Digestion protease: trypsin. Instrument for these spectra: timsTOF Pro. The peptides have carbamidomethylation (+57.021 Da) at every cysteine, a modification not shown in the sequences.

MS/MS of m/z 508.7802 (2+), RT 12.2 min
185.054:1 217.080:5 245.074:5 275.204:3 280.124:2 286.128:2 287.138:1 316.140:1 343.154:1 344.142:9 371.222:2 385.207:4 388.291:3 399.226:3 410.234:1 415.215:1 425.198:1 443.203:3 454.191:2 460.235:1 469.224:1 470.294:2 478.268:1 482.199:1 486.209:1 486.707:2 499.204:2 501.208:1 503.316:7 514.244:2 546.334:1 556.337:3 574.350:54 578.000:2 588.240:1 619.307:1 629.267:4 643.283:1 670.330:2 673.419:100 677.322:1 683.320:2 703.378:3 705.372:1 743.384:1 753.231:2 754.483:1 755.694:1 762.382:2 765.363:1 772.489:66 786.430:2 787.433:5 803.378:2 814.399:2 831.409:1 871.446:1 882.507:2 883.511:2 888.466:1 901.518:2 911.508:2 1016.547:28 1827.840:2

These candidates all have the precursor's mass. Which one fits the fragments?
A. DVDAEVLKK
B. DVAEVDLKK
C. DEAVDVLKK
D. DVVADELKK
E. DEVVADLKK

Best fit: E

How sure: very high, 99%
Peak identities:
- a2, 217.08
- b2, 245.07
- y2, 275.20
- b3, 344.14
- int VVAD, 385.21
- y3, 388.29
- a4, 415.22
- b4-H2O, 425.20
- b4, 443.20
- y4, 503.32
- b5, 514.24
- y5-H2O, 556.34
- y5, 574.35
- b6, 629.27
- y6, 673.42
- y7-H2O, 754.48
- y7, 772.49
- y8-H2O, 883.51
- y8, 901.52
- precursor, 1016.55